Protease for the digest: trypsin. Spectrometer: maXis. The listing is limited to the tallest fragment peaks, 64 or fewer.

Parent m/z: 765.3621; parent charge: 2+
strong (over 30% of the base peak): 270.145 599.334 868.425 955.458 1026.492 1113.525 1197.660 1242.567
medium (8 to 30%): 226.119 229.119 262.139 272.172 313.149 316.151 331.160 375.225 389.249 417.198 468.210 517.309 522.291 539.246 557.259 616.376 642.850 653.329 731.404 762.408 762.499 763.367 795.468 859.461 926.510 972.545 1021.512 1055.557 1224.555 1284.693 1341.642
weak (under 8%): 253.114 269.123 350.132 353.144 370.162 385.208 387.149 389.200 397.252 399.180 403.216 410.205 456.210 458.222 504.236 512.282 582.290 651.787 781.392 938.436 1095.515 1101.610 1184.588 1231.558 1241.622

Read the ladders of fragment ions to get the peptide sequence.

The neutral mass is 1528.710 Da for the 2+ precursor at m/z 765.3621.

y series, C-terminal residue first, counted from water plus a proton (19.018):
y2 262.139: +243.121 = a gap (could be D + K, or R + S, in either order)
y3 375.225: +113.086 = L/I
y4 522.291: +147.066 = F
y5 653.329: +131.038 = M
y6 781.392: +128.063 = Q
y7 868.425: +87.033 = S
y8 955.458: +87.033 = S
y9 1026.492: +71.034 = A
y10 1113.525: +87.033 = S
y11 1242.567: +129.042 = E
y12 1341.642: +99.075 = V
Final y -> MH+: 188.07 = a gap (could be G + M, or S + T, in either order)

b fragments, read from the N-terminus, starting with one proton (1.007):
b(n) 417.198: +416.191 = a gap, not read here
b(n) 504.236: +87.038 = S

Together the steps give [188.07]VESASSQMFL[243.121], with each open stretch written as its mass. L = Leu or Ile.

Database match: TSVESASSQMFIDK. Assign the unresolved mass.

Gap 188.07 -> TS (188.080)
Gap 243.121 -> DK (243.122)
Total: 1528.708 Da calculated, 1528.710 Da from the precursor.

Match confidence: 0.99
Fragment annotation:
* 229.12 = VE internal
* 262.14 = y2
* 270.15 = b3-H2O
* 316.15 = SVE internal
* 375.23 = y3
* 389.20 = a4
* 417.20 = b4
* 504.24 = b5
* 522.29 = y4
* 557.26 = y10²⁺
* 653.33 = y5
* 781.39 = y6
* 868.43 = y7
* 938.44 = y8-NH3
* 955.46 = y8
* 1026.49 = y9
* 1095.52 = y10-H2O
* 1113.53 = y10
* 1224.56 = y11-H2O
* 1242.57 = y11
* 1341.64 = y12
Likely interfering peptide: GSVSPQLQDVQTLR [z=2] - b4 331.16, y3 389.25, y4 517.31, y5 616.38, y6 731.40, y7 859.46, y8 972.55, y10 1197.66, y11 1284.69